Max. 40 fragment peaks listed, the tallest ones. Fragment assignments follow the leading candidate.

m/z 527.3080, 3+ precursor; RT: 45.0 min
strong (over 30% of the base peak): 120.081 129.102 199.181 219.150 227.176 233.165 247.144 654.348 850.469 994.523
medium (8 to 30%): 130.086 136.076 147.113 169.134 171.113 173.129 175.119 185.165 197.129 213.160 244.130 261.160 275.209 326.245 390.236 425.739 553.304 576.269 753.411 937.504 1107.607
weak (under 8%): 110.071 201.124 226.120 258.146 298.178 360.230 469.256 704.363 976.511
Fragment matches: 147.113 = y1 +K; 275.209 = y2 +K; 390.236 = y3 +D; 553.304 = y4 +Y; 654.348 = y5 +T; 753.411 = y6 +V; 850.469 = y7 +P; 425.739 = y7^2; 937.504 = y8 +S; 469.256 = y8^2; 994.523 = y9 +G; 1107.607 = y10 +I; 227.176 = b2 +II; 326.245 = b3 +V; 129.102 = y1-H2O; 130.086 = y1-NH3; 976.511 = y9-H2O; 199.181 = a2; 169.134 = PV-CO internal; 171.113 = IG internal; 173.129 = VT-CO internal; 185.165 = IV-CO internal; 197.129 = PV internal; 201.124 = VT internal; 213.160 = IV internal; 219.150 = VF-CO internal; 233.165 = FI-CO internal; 244.130 = DK internal; 247.144 = VF internal; 258.146 = IGS internal; 261.160 = FI internal; 298.178 = PVT internal; 360.230 = IVF internal; 576.269 = PVTYD internal; 704.363 = PVTYDK internal; 120.081 = F immonium; 136.076 = Y immonium
Suggested sequence: IIVFIGSPVTYDKK
Conf.: 99%
Other contenders: n/a
Mods: none
Calculated mass: 1578.9021 Da
Mass error: +0.0 ppm
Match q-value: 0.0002
Measured neutral mass: 1578.902 Da
Order not shown by the fragments: none

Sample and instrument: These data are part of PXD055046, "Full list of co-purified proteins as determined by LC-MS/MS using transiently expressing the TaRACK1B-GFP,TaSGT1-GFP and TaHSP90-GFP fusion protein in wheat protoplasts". The origin of the sample is Triticum aestivum. Experimental condition: material: protoplasts; genotype: transient expression of TaSGT1-GFP; treatment: bait TaSGT1-GFP; time: 16 h after transfection; extract: immunoprecipitation eluate. Digestion of the proteins employed trypsin. Tandem mass spectra were obtained by HCD.